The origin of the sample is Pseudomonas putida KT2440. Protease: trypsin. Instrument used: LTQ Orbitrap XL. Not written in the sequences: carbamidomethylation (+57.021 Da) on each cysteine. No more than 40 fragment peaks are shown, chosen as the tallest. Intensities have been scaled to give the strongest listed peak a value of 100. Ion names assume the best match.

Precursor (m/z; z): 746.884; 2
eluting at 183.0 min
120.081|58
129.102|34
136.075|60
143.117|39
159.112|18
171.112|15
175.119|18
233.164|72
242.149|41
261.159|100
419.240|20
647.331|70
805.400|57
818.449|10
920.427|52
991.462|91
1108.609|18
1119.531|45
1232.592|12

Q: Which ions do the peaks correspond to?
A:
175.119 → y1
419.240 → y3
647.331 → y5
805.400 → y7
920.427 → y8
991.462 → y9
1119.531 → y10
1232.592 → y11
261.159 → b2
233.164 → a2
242.149 → LQ internal
120.081 → immonium F

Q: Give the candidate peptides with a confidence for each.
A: LFLQADGTPMPFR (0.99)

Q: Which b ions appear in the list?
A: b2.

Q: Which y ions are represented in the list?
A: y1, y3, y5, y7, y8, y9, y10 and y11.